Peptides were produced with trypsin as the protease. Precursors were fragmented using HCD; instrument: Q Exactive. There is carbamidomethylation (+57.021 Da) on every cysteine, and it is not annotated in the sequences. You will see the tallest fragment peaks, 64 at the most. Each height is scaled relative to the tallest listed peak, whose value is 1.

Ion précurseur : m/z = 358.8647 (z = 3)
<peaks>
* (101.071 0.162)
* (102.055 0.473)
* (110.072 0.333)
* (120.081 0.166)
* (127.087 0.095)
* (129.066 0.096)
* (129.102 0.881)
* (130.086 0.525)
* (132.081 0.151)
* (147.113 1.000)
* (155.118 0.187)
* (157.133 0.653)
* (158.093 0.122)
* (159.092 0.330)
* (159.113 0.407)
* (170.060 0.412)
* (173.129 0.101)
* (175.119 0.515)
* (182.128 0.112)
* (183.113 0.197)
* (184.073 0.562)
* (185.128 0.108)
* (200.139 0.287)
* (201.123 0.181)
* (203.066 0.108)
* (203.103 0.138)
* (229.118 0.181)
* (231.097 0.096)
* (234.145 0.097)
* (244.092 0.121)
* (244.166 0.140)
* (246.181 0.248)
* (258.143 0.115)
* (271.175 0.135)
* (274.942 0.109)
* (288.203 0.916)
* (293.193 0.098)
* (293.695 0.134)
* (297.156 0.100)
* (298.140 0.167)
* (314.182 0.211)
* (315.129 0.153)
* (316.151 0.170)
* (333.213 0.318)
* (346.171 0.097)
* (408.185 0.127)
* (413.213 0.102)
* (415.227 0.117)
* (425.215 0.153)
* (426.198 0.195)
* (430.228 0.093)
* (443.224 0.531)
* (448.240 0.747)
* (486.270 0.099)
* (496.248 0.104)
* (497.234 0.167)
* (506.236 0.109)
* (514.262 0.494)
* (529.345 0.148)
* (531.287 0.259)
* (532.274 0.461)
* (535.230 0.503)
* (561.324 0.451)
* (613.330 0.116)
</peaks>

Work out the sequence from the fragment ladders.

Precursor m/z 358.8647 at 3+ works out to 1073.572 Da neutral mass.

y series (read from the C-terminus; start 19.018, water plus a proton):
y1 147.113: +128.095 = K
y2 246.181: +99.068 = V
y3 333.213: +87.032 = S
y4 448.240: +115.027 = D
y5 561.324: +113.084 = L/I
Going from the last y ion to the whole peptide (MH+): 513.26 = residues left unassigned

b ions in order from the N-terminus, measured from a proton (1.007):
b2 200.139: +199.132 = tentatively A + K, order unknown
b3 314.182: +114.043 = N
b4 443.224: +129.042 = E
b5 514.262: +71.038 = A

What the steps support is {199.132}NEALDSVK; they leave the rest open. Leu and Ile weigh the same, so both are written L.

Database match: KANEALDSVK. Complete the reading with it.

199.132: KA, 199.132 by calculation
The peptide's calculated mass is 1073.572 Da.

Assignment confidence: high
Fragment ions:
y1 147.113
y1-H2O 129.102
y4 448.240
b4 443.224
y1-NH3 130.086
b5 514.262
imm E 102.055
y5 561.324
y3 333.213
b2 200.139
y2 246.181
b3 314.182
b2-NH3 183.113
b4-NH3 426.198
int LDS 316.151
b5-NH3 497.234
int LDS-H2O 298.140
int ANE 315.129
b4-H2O 425.215
a4 415.227
b2-H2O 182.128
b5-H2O 496.248
b3-NH3 297.156
a5 486.270
y4-H2O 430.228